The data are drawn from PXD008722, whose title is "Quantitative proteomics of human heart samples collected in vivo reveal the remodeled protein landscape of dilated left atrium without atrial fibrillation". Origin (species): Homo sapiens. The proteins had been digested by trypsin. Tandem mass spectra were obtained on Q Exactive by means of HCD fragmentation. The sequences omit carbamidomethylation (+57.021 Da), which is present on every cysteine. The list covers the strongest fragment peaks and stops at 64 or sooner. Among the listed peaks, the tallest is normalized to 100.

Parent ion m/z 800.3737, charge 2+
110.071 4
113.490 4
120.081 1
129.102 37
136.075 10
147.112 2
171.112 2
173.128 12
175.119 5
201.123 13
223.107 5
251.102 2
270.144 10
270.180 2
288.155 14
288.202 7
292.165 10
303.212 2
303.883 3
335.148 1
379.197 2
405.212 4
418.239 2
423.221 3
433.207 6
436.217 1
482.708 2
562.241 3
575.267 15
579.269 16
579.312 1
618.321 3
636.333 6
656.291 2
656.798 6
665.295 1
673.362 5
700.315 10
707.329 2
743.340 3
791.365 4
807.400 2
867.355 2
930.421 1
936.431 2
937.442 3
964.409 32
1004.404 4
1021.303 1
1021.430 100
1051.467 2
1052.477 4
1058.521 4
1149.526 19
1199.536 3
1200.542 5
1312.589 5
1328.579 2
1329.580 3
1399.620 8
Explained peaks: {"y_1": 175.119, "y_2": 335.148, "y_4": 579.269, "y_5": 707.329, "y_6": 867.355, "y_7": 964.409, "y_7 2+": 482.708, "y_8": 1021.430, "y_9": 1149.526, "y_9 2+": 575.267, "y_10": 1312.589, "y_10 2+": 656.798, "y_11": 1399.620, "y_11 2+": 700.315, "b_2": 201.123, "b_3": 288.155, "b_5": 579.312, "b_6": 636.333, "y_4-NH3": 562.241, "y_8-NH3": 1004.404, "b_3-H2O": 270.144, "b_4-H2O": 433.207, "b_6-H2O": 618.321, "a_2": 173.128, "precursor-H2O 2+": 791.365, "internal SY-CO": 223.107, "internal SY": 251.102, "internal YK": 292.165, "internal SYK": 379.197, "internal SYKG": 436.217, "immonium F": 120.081, "immonium Y": 136.075}
Best hit: SLSYKGPCQPFCR 0.99
Chemical formula: C69H106N20O20S2 | Matched intensity: 74% | Source protein: Reversion-inducing cysteine-rich protein with Kazal motifs (RECK, O95980) | Residues: 743-755 | Organism: Homo sapiens